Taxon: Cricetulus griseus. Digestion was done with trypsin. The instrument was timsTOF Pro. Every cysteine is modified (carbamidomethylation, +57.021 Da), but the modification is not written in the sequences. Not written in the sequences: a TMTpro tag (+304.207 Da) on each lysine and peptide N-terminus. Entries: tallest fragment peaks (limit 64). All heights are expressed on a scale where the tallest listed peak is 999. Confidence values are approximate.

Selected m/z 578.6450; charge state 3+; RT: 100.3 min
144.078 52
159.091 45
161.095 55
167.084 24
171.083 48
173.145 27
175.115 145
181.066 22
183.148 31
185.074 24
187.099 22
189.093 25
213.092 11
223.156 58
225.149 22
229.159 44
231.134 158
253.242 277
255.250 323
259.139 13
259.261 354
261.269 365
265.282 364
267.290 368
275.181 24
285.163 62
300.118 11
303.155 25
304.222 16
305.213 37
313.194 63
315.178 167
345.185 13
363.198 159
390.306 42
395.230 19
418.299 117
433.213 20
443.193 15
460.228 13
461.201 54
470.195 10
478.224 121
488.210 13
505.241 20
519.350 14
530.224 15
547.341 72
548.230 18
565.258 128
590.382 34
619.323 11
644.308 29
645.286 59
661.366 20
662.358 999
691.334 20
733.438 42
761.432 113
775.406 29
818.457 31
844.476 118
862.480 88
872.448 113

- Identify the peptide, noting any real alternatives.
  IEDVTPIPSDSTR, high, 99%

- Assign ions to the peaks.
  363.198 -> y3; 478.224 -> y4; 565.258 -> y5; 872.448 -> y8; 418.299 -> b1; 547.341 -> b2; 662.358 -> b3; 761.432 -> b4; 862.480 -> b5; 259.139 -> y2-NH3; 345.185 -> y3-H2O; 461.201 -> y4-NH3; 548.230 -> y5-NH3; 644.308 -> y6-H2O; 645.286 -> y6-NH3; 844.476 -> b5-H2O; 390.306 -> a1; 519.350 -> a2; 733.438 -> a4; 300.118 -> PSD internal; 395.230 -> PIPS internal; 305.213 -> intact tag

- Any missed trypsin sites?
  No, none.

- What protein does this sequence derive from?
  Small ribosomal subunit protein uS11 (RPS14, P62265), residues 129 to 141; the same sequence is also encoded elsewhere (other genes: 1).